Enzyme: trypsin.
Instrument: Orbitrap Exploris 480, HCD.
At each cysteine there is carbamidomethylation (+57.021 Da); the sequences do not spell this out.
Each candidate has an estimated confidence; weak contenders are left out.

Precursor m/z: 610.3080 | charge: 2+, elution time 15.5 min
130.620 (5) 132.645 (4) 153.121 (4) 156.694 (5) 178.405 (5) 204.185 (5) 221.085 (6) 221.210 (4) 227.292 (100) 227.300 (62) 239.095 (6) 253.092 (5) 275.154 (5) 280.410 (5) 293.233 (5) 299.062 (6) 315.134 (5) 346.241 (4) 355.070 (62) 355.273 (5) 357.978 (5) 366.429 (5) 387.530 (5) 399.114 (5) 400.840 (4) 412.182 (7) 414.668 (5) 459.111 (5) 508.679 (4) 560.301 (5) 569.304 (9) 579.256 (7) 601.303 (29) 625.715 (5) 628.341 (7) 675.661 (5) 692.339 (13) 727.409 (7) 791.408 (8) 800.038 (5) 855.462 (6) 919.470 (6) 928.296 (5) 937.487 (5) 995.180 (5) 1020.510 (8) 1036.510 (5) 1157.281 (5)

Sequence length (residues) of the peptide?
10 residues.

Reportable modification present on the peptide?
Reportable modification: yes; oxidation on M9.

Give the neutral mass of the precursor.
1218.601 Da, i.e. (m/z − 1.00728) × 2.

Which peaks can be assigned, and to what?
601.303: precursor-H2O(2+), 692.339: y5, 791.408: y6, 1020.510: y8, 412.182: b4-NH3, 579.256: y4, 727.409: y6-CH4SO, 628.341: y5-CH4SO, 919.470: y7

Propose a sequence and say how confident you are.
QATQVLQEM(ox)R
Certainty: secure
Other candidates: n/a

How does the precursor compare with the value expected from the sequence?
The expected m/z is 610.3086, making the error -1.0 ppm.

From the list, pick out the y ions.
y4, y5, y6, y7 and y8.

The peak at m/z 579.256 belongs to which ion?
m/z 579.256, ion y4, the last 4 residues (QEMR), charge 1+.